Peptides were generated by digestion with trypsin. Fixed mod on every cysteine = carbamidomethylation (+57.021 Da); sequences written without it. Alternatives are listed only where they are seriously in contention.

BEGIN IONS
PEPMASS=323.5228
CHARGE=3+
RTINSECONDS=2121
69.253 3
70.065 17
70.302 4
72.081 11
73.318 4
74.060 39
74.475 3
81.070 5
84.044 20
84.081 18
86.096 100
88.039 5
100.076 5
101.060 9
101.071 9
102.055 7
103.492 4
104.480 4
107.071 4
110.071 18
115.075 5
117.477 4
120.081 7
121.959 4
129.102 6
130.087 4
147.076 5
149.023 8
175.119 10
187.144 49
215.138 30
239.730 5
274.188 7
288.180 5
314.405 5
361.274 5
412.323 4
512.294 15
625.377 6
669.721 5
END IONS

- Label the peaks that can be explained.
  72.081 = imm V, 74.060 = a1, 84.044 = imm E-H2O, 86.096 = imm L/I, 102.055 = imm E, 110.071 = imm H, 175.119 = y1, 187.144 = a2, 215.138 = b2, 274.188 = y2, 512.294 = y4, 625.377 = y5

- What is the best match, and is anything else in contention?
    TIEITHVR, probability 0.95